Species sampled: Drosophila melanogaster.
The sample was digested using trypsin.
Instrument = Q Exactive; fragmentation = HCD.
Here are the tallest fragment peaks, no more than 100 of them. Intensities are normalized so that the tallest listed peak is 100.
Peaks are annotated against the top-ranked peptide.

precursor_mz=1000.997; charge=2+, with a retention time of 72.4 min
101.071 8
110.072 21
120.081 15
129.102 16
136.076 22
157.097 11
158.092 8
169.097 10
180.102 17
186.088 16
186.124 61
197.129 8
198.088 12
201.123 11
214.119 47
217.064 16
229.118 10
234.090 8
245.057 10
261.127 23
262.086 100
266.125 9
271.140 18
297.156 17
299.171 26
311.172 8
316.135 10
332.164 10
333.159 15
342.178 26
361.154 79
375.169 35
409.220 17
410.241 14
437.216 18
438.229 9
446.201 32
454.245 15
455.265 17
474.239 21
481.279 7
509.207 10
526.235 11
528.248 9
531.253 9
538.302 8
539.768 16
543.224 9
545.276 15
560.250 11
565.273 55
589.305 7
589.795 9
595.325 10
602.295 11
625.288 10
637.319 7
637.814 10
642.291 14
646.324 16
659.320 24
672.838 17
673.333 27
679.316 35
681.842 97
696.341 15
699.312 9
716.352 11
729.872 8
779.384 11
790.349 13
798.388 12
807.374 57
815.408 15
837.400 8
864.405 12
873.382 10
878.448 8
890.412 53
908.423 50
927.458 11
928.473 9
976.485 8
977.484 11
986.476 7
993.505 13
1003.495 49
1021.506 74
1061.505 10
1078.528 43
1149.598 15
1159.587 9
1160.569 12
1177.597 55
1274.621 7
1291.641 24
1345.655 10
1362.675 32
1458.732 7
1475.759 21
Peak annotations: int(M(ox)N) (262.086), b13^2+ (681.842), int(M(ox)NV) (361.154), b9 (1021.506), int(VN-CO) (186.124), b7 (807.374), b5 (565.273), b11 (1177.597), b8-H2O (890.412), b8 (908.423), b9-H2O (1003.495), int(VN) (214.119), b10 (1078.528), int(LM(ox)N) (375.169), b6 (679.316), b13 (1362.675), b13-NH3^2+ (673.333), int(GVNA) (342.178), int(NAL) (299.171), b12 (1291.641), int(LM(ox)) (261.127), imm(H) (110.072), int(LM(ox)NV) (474.239), b14 (1475.759), b4 (437.216), int(GVN) (271.140), a4 (409.220), b13-H2O^2+ (672.838), int(GV-CO) (129.102), b10^2+ (539.768), b12^2+ (646.324), int(NA) (186.088), imm(F) (120.081), a11 (1149.598), a9 (993.505), b7-NH3 (790.349), b11-NH3 (1160.569), y4 (526.235), int(GV) (157.097), a7 (779.384), int(ALM(ox)) (332.164), b12-NH3^2+ (637.814), y4-NH3 (509.207), b13-NH3 (1345.655), b10-NH3 (1061.505), int(HQ) (266.125), b10-NH3^2+ (531.253), b11-H2O (1159.587), int(M(ox)N-CO) (234.090), b14-NH3^2+ (729.872), imm(Q) (101.071), int(NA-CO) (158.092), b14-NH3 (1458.732), b12-NH3 (1274.621), b12-H2O^2+ (637.319), b11^2+ (589.305)
Best candidate: LADHQNQTIGVNALM(ox)NVF
How sure: very strong
Elemental formula: C86H137N25O28S
Explained intensity: 74%
Bond coverage: 11 of 17
Species: Drosophila melanogaster
Precursor neutral mass: 1999.979 Da
Order not shown by the fragments: L1-H4, M15-F18